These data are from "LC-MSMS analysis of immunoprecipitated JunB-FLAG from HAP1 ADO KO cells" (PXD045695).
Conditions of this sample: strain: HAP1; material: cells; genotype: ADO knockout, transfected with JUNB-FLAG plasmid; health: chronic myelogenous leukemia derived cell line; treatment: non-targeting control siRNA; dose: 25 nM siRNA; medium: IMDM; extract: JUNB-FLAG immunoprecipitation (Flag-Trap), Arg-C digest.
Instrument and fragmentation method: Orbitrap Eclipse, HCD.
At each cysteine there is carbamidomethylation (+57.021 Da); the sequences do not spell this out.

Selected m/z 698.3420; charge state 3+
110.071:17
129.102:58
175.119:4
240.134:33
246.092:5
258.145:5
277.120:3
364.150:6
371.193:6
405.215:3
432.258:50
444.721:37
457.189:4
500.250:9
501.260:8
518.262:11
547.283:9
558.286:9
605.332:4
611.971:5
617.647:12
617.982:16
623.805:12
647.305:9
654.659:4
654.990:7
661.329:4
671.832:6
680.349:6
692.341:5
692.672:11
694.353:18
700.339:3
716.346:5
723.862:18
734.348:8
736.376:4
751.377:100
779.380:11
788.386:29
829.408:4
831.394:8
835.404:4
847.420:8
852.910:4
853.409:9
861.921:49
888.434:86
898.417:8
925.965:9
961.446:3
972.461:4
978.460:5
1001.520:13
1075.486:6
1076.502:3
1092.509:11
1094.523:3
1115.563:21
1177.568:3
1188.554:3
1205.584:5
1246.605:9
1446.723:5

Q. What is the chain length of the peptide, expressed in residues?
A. The peptide is 18 residues long.

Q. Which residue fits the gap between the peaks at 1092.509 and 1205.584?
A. Here the gap is 113.075, a match for leucine or isoleucine (L/I) with its residue mass of 113.084.

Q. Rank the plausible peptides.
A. (ac)-AEKFESLMNIHGFDLGSR (confidence 0.99)

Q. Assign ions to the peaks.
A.
* 110.071 = H immonium
* 175.119 = y1
* 240.134 = internal EK-H2O
* 246.092 = internal MN
* 258.145 = internal EK
* 277.120 = internal FE
* 364.150 = internal FES
* 371.193 = b3
* 405.215 = internal EKF
* 432.258 = y4
* 444.721 = y8(2+)
* 500.250 = b4-H2O
* 501.260 = y9(2+)
* 518.262 = b4
* 547.283 = y5
* 558.286 = y10(2+)
* 617.647 = y16(3+)
* 617.982 = y16(3+) 13C
* 623.805 = y11(2+)
* 647.305 = b5
* 671.832 = b11(2+)
* 680.349 = y12(2+)
* 692.341 = parent-H2O(3+)
* 692.672 = parent-NH3(3+)
* 694.353 = y6
* 700.339 = b12(2+)
* 723.862 = y13(2+)
* 751.377 = y7
* 779.380 = y14-H2O(2+)
* 788.386 = y14(2+)
* 829.408 = b7-H2O
* 831.394 = b14(2+)
* 847.420 = b7
* 852.910 = y15-H2O(2+)
* 853.409 = y15-NH3(2+)
* 861.921 = y15(2+)
* 888.434 = y8
* 925.965 = y16(2+)
* 961.446 = b8-NH3
* 978.460 = b8
* 1001.520 = y9
* 1075.486 = b9-NH3
* 1092.509 = b9
* 1115.563 = y10
* 1188.554 = b10-NH3
* 1205.584 = b10
* 1246.605 = y11
* 1446.723 = y13